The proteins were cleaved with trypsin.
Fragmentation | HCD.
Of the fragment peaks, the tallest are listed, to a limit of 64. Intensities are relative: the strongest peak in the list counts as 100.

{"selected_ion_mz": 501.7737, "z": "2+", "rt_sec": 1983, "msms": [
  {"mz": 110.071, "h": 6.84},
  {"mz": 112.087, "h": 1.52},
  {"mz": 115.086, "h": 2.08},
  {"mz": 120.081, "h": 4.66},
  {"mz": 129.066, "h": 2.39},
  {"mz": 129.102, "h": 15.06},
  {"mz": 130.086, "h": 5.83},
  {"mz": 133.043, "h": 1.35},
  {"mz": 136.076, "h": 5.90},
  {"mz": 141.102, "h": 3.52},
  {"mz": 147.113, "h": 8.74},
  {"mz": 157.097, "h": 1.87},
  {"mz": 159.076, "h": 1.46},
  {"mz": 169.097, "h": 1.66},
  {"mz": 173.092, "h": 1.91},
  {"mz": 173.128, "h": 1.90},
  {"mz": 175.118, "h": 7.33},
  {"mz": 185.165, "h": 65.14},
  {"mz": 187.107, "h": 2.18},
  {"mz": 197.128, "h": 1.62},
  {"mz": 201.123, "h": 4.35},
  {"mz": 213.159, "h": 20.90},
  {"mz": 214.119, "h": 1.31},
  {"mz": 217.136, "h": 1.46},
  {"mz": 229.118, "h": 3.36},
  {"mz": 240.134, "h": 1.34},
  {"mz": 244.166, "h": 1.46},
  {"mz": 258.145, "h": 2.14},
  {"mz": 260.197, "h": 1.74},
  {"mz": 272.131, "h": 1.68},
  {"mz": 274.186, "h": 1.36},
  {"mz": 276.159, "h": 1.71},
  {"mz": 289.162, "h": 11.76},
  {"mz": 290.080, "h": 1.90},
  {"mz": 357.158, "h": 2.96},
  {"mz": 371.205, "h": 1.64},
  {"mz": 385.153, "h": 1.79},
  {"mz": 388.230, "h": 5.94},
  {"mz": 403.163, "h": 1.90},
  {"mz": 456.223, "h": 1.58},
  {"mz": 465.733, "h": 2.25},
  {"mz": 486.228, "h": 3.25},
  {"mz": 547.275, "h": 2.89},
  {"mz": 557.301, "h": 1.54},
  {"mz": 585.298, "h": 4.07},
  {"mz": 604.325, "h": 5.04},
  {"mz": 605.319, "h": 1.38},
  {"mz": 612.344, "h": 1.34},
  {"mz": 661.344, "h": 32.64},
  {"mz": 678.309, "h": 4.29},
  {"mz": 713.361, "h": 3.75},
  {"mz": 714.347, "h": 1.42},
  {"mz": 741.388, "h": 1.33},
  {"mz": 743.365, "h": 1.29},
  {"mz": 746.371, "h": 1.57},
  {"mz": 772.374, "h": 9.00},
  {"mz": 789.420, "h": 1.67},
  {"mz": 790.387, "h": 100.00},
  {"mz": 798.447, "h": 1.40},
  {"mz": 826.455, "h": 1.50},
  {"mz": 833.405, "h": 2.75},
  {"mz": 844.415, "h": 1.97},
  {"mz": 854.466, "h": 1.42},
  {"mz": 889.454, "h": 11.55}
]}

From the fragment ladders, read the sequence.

Charge 2+ and m/z 501.7737 put the neutral mass of the precursor at 1001.533 Da.

y ladder from the C-terminus, baseline water + proton = 19.018:
y1 175.118: +156.100 = R
y 289.162: +114.044 = a gap consistent with N, or G + G
y 388.230: +99.068 = V
y 604.325: +216.095 = unidentified residues
y 661.344: +57.019 = G
y 790.387: +129.043 = E
y 889.454: +99.067 = V
Spacing between the final y ion and MH+: 113.09 = L/I

Reading, N- to C-terminus: LVEG{216.095}V{114.044}R (unresolved stretches are given as masses). Each L may be isoleucine.

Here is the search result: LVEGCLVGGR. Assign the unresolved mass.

CL accounts for the 216.095 gap (calc. 216.093).
GG accounts for the 114.044 gap (calc. 114.043).
Calculated mass 1001.533 Da; observed 1001.533 Da.

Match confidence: confident
Explained peaks: {"y1": 175.118, "y3": 289.162, "y4": 388.230, "y6": 604.325, "y7": 661.344, "y8": 790.387, "y9": 889.454, "b2": 213.159, "y4-17": 371.205, "y8-18": 772.374, "a2": 185.165, "internal VG-28": 129.102, "internal VG": 157.097, "internal VE-28": 201.123, "internal VGG": 214.119, "internal VE": 229.118, "internal EGC": 290.080, "internal EGCL": 403.163, "imm R-17": 112.087}